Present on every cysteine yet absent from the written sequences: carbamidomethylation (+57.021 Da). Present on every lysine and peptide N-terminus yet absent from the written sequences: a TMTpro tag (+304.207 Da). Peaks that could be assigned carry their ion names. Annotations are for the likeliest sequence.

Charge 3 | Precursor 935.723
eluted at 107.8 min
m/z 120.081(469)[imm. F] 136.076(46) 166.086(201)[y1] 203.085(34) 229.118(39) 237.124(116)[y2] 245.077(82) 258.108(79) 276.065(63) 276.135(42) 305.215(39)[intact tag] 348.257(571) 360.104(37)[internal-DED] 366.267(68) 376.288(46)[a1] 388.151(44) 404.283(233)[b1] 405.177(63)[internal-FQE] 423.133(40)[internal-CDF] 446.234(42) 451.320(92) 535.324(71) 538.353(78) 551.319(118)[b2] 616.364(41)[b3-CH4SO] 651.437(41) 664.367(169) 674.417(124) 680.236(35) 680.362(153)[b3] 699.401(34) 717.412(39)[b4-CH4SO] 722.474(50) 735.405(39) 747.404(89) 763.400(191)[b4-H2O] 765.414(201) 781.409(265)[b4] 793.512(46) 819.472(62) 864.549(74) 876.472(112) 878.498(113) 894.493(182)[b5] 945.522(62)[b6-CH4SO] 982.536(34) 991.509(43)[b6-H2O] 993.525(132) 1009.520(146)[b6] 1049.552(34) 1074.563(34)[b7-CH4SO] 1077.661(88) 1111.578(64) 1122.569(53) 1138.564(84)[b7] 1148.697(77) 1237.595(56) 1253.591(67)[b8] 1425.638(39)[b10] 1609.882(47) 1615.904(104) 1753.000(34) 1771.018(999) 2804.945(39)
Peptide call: VM(ox)ETLDEDGDGECDFQEFMAF
Probability: 99%
Modified residues: oxidation on M2; Matched intensity: 39%; Cleavages seen: 11 of 20

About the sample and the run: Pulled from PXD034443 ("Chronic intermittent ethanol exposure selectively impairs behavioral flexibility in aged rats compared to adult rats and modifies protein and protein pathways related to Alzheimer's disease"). The sample analysed here came from Rattus norvegicus. Conditions of this sample: material: hippocampus; time: young adult (8 weeks old at start); tmt mix: ethanol gavage and water gavage rats; fraction: 9. Proteolysis was carried out with trypsin. The instrument in this experiment was Q Exactive HF.